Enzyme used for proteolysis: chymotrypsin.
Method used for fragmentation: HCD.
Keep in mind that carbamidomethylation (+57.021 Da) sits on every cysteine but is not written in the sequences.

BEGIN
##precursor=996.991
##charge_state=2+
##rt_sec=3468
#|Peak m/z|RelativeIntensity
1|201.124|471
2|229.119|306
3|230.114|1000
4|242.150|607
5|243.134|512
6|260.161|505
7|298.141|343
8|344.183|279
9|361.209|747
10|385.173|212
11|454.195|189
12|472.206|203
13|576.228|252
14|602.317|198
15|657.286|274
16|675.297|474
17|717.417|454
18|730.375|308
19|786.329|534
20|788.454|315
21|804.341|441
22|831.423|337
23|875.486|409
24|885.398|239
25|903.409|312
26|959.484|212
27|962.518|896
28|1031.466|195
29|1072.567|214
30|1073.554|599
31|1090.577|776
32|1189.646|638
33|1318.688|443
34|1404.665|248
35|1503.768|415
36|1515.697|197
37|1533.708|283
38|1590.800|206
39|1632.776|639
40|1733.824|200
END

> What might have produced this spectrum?
EVSSSGQEVQSSAKEVTQL
Confidence: very strong, 99%

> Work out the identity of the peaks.
- 260.161: y2
- 361.209: y3
- 717.417: y6
- 788.454: y7
- 875.486: y8
- 962.518: y9
- 1090.577: y10
- 1189.646: y11
- 1318.688: y12
- 1503.768: y14
- 1590.800: y15
- 229.119: b2
- 675.297: b7
- 804.341: b8
- 903.409: b9
- 1031.466: b10
- 1404.665: b14
- 1533.708: b15
- 1632.776: b16
- 1733.824: b17
- 242.150: y2-18
- 243.134: y2-17
- 344.183: y3-17
- 1072.567: y10-18
- 1073.554: y10-17
- 298.141: b3-18
- 385.173: b4-18
- 472.206: b5-18
- 657.286: b7-18
- 786.329: b8-18
- 885.398: b9-18
- 1515.697: b15-18
- 201.124: a2
- 230.114: internal-TQ

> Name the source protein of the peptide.
Keratin, type I cytoskeletal 9 (KRT9, P35527), residues 355 to 373.

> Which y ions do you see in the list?
y2, y3, y6, y7, y8, y9, y10, y11, y12, y14 and y15.

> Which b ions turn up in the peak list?
b2, b7, b8, b9, b10, b14, b15, b16 and b17.